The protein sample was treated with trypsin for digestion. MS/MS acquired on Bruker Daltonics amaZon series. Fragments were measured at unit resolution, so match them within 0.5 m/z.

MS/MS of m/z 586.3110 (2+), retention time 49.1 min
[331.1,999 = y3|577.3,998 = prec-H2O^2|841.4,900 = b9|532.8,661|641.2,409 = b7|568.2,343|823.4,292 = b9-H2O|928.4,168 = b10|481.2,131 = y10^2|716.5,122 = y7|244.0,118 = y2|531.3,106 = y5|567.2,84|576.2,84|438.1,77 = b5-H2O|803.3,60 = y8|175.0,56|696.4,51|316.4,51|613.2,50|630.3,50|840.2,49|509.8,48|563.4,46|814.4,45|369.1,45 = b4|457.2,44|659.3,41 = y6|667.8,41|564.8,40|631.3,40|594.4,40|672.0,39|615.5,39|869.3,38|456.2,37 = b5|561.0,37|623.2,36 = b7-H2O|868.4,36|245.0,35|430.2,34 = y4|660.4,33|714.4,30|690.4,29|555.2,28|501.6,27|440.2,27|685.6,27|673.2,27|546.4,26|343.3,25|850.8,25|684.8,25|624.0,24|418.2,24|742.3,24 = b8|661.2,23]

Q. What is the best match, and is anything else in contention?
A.
1. [Gln->pyro-Glu]-QVGTSGQTVSPK: 99%

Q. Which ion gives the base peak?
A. Ion: y3. m/z: 331.1. Corresponds to the last 3 residues (SPK), charge 1+.

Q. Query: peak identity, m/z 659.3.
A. The annotation at m/z 659.3 is y6, which stands for the last 6 residues (QTVSPK), charge 1+.

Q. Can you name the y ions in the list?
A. y2, y3, y4, y5, y6, y7, y8 and y10.

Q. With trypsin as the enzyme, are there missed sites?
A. None.